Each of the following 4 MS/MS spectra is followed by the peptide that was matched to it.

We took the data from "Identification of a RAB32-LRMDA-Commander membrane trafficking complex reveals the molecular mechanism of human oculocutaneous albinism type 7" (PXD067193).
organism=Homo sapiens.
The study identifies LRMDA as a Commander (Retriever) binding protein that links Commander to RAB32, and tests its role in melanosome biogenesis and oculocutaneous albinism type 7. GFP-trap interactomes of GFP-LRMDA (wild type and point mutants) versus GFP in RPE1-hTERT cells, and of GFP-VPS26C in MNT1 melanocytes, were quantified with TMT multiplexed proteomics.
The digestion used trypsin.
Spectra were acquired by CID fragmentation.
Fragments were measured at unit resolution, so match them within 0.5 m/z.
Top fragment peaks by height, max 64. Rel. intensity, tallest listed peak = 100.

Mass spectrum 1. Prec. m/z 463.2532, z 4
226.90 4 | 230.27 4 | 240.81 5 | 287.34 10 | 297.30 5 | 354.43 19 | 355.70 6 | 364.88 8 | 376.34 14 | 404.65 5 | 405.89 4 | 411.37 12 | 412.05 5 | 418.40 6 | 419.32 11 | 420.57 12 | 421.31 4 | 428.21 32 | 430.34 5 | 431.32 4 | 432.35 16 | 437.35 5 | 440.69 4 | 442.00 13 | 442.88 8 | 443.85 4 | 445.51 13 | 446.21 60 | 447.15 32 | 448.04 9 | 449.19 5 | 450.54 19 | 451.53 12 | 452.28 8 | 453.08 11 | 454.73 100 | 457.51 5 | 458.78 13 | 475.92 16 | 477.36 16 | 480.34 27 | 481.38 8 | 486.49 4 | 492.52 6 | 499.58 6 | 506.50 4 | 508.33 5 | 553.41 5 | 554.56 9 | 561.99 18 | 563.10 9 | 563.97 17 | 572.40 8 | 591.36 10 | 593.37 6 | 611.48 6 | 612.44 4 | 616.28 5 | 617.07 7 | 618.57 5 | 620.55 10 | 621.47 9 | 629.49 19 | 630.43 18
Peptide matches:
#1 [TMT6plex]-LHLNQN[Deamidated]GDHNTK[TMT6plex] - very high, 98%
Peak annotations:
376.34	y_1
477.36	y_2
591.36	y_3
572.40	y_8 2+
629.49	y_9 2+
480.34	b_2
593.37	b_3
354.43	b_4 2+
475.92	b_6 2+
561.99	b_8 2+
481.38	b_2 isotope

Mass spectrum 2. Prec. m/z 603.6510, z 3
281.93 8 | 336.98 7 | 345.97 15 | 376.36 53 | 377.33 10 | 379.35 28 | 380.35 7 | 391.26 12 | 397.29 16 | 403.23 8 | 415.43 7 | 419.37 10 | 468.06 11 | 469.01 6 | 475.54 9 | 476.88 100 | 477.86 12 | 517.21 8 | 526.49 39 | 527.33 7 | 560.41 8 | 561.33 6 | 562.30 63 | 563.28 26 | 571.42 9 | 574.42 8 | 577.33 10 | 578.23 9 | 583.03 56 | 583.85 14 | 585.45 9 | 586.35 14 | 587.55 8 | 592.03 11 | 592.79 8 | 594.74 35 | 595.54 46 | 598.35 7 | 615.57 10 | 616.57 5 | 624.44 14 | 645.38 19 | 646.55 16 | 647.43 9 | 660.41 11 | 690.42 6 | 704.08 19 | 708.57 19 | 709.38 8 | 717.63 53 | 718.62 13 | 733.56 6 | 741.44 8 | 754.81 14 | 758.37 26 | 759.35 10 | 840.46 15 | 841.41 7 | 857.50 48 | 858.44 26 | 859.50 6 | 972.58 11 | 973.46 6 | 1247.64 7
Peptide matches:
#1 SDVTNQLVDFQWK[TMT6plex] - very high, 99%
Peak annotations:
376.36	y_1
562.30	y_2
281.93	y_2 2+
690.42	y_3
345.97	y_3 2+
419.37	y_4 2+
476.88	y_5 2+
526.49	y_6 2+
583.03	y_7 2+
704.08	y_9 2+
754.81	y_10 2+
403.23	b_4
517.21	b_5
645.38	b_6
758.37	b_7
857.50	b_8
972.58	b_9
560.41	b_10 2+
1247.64	b_11
624.44	b_11 2+
717.63	b_12 2+
741.44	b_7-NH3
840.46	b_8-NH3
615.57	b_11-H2O 2+
708.57	b_12-H2O 2+
377.33	y_1 isotope
563.28	y_2 isotope
759.35	b_7 isotope
841.41	b_8-NH3 isotope
858.44	b_8 isotope
973.46	b_9 isotope

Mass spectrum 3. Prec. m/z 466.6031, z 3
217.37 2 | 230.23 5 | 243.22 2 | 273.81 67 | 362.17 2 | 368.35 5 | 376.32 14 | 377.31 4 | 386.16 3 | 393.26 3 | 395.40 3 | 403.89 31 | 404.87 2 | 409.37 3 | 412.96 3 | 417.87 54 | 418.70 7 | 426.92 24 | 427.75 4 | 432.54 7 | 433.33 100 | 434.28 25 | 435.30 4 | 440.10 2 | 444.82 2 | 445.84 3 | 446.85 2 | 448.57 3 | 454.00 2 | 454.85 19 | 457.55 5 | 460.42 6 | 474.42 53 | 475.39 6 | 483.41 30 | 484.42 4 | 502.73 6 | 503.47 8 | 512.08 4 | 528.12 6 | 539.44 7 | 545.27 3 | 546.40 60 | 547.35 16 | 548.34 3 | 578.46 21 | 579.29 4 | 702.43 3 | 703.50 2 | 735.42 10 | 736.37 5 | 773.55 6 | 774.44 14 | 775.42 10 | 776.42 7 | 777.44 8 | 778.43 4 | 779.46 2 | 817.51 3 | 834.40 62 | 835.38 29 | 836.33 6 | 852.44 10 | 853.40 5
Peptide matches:
#1 ELTSHQGVLGK[TMT6plex] - very high, 99%
Peak annotations:
376.32	y_1
433.33	y_2
546.40	y_3
273.81	y_3 2+
702.43	y_5
578.46	y_9 2+
243.22	b_2
852.44	b_8
426.92	b_8 2+
483.41	b_9 2+
735.42	b_7-H2O
834.40	b_8-H2O
474.42	b_9-H2O 2+
417.87	b_8-H2O 2+ or y_10-H2O 3+
434.28	y_2 isotope
547.35	y_3 isotope
736.37	b_7-H2O isotope
835.38	b_8-H2O isotope
853.40	b_8 isotope

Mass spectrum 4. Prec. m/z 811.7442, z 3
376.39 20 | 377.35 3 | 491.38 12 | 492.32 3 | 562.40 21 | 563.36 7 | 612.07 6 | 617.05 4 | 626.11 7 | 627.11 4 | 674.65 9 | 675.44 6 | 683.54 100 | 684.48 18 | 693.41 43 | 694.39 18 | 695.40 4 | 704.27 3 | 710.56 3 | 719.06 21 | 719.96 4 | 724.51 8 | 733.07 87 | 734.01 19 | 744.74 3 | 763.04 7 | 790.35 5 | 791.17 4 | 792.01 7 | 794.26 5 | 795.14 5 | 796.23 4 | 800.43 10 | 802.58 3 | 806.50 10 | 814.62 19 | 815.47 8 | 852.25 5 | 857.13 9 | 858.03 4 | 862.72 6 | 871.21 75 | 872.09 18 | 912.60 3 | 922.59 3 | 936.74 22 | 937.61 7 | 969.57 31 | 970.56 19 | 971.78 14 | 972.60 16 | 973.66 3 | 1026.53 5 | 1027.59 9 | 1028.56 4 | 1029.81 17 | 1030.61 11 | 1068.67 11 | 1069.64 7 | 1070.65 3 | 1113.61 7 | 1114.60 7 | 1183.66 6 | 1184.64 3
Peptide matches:
#1 [TMT6plex]-LEYNYNSHN[Deamidated]VYIMADK[TMT6plex] - high, 90%
#2 [TMT6plex]-LEYNYN[Deamidated]SHNVYIMADK[TMT6plex] - very low, 5%
The site of the modification is ambiguous.
Peak annotations (best match):
376.39	y_1
491.38	y_2
562.40	y_3
693.41	y_4
806.50	y_5
969.57	y_6
1068.67	y_7
1183.66	y_8
912.60	b_5
1026.53	b_6
1113.61	b_7
683.54	b_9 2+
733.07	b_10 2+
814.62	b_11 2+
871.21	b_12 2+
936.74	b_13 2+
1029.81	b_15 2+
377.35	y_1 isotope
492.32	y_2 isotope
563.36	y_3 isotope
694.39	y_4 isotope
970.56	y_6 isotope
1069.64	y_7 isotope
1184.64	y_8 isotope